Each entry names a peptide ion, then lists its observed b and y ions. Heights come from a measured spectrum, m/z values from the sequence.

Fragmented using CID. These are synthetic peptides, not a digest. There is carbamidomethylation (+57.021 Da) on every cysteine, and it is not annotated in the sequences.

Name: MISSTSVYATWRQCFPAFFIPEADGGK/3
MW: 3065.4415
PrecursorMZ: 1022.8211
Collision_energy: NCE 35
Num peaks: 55
332.1638 2 b3
376.1827 3 y4
419.1959 1 b4
447.2198 6 y5
540.7717 3 y10++
576.2624 4 y6
607.2756 3 b6
624.8166 27 y12++
673.3151 82 y7
692.3399 4 b12++
698.3508 11 y13++
706.3440 4 b7
756.3692 5 b13++
778.3661 9 y14++
786.3992 30 y8
836.3845 13 b14++
842.3954 10 y15++
869.4073 6 b8
909.9188 37 b15++
920.4460 33 y16++
933.4677 53 y9
940.4445 46 b9
958.4451 12 b16++
993.9637 34 b17++
1013.4857 30 y17++
1041.4921 4 b10
1064.0095 20 y18++
1067.4979 20 b18++
1080.5360 25 y10
1099.5281 41 y19++
1141.0321 24 b19++
1151.5731 16 y11
1181.0597 100 y20++
1197.5741 66 b20++
1227.5714 6 b11
1230.5939 31 y21++
1246.1005 4 b21++
1248.6259 99 y12
1274.1099 41 y22++
1310.6218 7 b22++
1324.6338 20 y23++
1346.1404 3 b23++
1368.1498 9 y24++
1383.6726 15 b12
1395.6943 21 y13
1403.6538 12 b24++
1411.6658 89 y25++
1432.1646 3 b25++
1460.6753 5 b26++
1468.2078 4 y26++
1511.7311 6 b13
1555.7250 5 y14
1671.7617 5 b14
1683.7836 3 y15
1818.8302 18 b15

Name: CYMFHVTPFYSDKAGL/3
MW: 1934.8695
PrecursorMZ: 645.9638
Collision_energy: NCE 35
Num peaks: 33
295.6609 8 y6++
324.1013 4 b2
370.1382 4 b5++
377.1925 8 y7++
388.2554 2 y4
419.6724 6 b6++
455.1417 4 b3
470.1962 27 b7++
499.2531 100 y9++
503.2824 9 y5
518.7226 10 b8++
549.7769 13 y10++
590.3144 55 y6
592.2568 25 b9++
599.3112 5 y11++
602.2101 8 b4
667.8406 2 y12++
673.7885 20 b10++
717.3045 4 b11++
739.2690 4 b5
741.3748 4 y13++
753.3777 30 y7
774.8179 2 b12++
806.8951 24 y14++
838.3375 10 b6
874.3840 8 b14++
888.4267 2 y15++
900.4462 7 y8
902.8947 6 b15++
939.3851 32 b7
997.4989 24 y9
1098.5466 2 y10
1183.5063 4 b9

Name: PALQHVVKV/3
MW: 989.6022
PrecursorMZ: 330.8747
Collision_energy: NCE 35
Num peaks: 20
118.0863 4 y1
169.0972 15 b2
222.6627 4 y4++
246.1812 13 y2
274.1530 53 b5++
282.1812 4 b3
291.1921 9 y5++
323.6872 17 b6++
345.2496 28 y3
355.2214 2 y6++
373.2214 6 b7++
410.2398 11 b4
411.7634 43 y7++
437.2689 19 b8++
444.3181 28 y4
447.2820 100 y8++
547.2987 19 b5
581.3770 6 y5
646.3671 4 b6
745.4355 2 b7

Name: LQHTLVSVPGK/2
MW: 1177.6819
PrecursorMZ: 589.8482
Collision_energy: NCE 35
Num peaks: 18
204.1343 4 y2
242.1499 9 b2
301.1870 59 y3
379.2088 11 b3
400.2554 7 y4
469.2769 100 y9++
480.2565 7 b4
487.2875 16 y5
488.2847 2 b9++
533.3062 4 y10++
593.3406 1 b5
692.4090 16 b6
699.4399 16 y7
779.4410 7 b7
800.4876 29 y8
878.5094 28 b8
937.5466 48 y9
975.5622 1 b9

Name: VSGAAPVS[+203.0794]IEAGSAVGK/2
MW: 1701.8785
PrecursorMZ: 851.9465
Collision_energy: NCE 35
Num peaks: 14
386.2034 16 b5
518.2933 2 y6
582.3246 5 b7
589.3304 5 y7
659.3484 5 y12++
694.8670 2 y13++
718.3730 5 y8
831.4570 2 y9
1114.5626 50 b10
1121.5685 2 y10
1185.5997 7 b11
1317.6897 23 y12
1388.7268 2 y13
1499.7588 100 b15

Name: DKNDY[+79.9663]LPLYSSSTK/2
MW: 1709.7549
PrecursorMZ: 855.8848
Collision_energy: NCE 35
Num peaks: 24
244.1292 1 b2
335.1925 2 y3
358.1721 3 b3
422.2245 5 y4
473.1991 12 b4
509.2566 24 y5
601.7601 1 b9++
672.3199 28 y6
716.2287 10 b5
734.3238 2 y12++
785.4039 5 y7
798.3713 37 y13++
829.3128 53 b6
882.4567 100 y8
926.3655 2 b7
995.5408 26 y9
1039.4496 14 b8
1202.5129 20 b9
1238.5704 19 y10
1289.5449 4 b10
1353.5974 13 y11
1376.5770 1 b11
1467.6403 20 y12
1564.6567 2 b13

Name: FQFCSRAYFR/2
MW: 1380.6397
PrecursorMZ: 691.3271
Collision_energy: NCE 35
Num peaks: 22
276.1343 80 b2
322.1874 20 y2
400.2141 4 y6++
423.2027 20 b3
449.2054 2 b7++
480.2294 11 y7++
485.2507 31 y3
530.7371 4 b8++
553.7637 38 y8++
556.2878 76 y4
583.2333 4 b4
604.2713 2 b9++
617.7929 24 y9++
670.2654 27 b5
712.3889 4 y5
799.4210 16 y6
826.3665 40 b6
897.4036 22 b7
959.4516 9 y7
1060.4669 51 b8
1106.5200 11 y8
1207.5353 100 b9